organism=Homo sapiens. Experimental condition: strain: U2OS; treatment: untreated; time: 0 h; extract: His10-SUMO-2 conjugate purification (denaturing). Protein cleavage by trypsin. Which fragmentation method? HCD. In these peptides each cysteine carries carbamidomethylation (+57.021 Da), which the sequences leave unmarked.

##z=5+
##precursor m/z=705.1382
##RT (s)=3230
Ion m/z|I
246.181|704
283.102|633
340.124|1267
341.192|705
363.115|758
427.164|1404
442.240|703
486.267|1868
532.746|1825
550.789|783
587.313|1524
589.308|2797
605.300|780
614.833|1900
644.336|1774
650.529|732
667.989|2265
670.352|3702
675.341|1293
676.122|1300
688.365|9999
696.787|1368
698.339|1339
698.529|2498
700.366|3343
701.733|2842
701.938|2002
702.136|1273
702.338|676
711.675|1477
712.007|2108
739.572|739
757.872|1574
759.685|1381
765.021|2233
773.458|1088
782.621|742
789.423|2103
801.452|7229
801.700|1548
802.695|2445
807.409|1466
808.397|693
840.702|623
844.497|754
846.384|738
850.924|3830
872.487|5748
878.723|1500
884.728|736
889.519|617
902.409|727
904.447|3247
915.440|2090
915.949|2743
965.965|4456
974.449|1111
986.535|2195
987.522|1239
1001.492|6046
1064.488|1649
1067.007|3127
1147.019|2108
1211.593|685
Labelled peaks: 246.181 y2 +VK; 807.409 y7; 700.366 y12^2+; 757.872 y13^2+ +D; 850.924 y15^2+ +SV; 915.440 y16^2+ +E; 965.965 y17^2+ +T; 1001.492 y18^2+ +A; 667.989 y18^3+; 1067.007 y19^2+ +M; 711.675 y19^3+; 1147.019 y20^2+ +C; 765.021 y20^3+; 486.267 b4; 587.313 b5 +T; 688.365 b6 +T; 801.452 b7 +L; 872.487 b8 +A; 986.535 b9 +N; 550.789 b10^2+ +N; 846.384 b15^2+; 670.352 b6-H2O; 1211.593 b11-NH3; 902.409 b16-NH3^2+; 773.458 a7; 363.115 CMA internal; 712.007 y19^3+ M+1; 915.949 y16^2+ M+1
Proposed sequence: SREITTLANNQCMATESVDHELGRCTNSVVK picked at isotope +1
Match confidence: 0.90
Close rivals: n/a
Formula: C141H238N46O53S3 | Matched intensity: 60% | Bonds covered: 17 of 30 | From protein: Histone-lysine N-methyltransferase EHMT1 (EHMT1, Q9H9B1) | Species: Homo sapiens | Measured neutral mass: 3520.655 Da (M+1 peak) | Order not fixed by the main ion series: S1-I4, S17-V18, H20-R24, C25-V29, V30-K31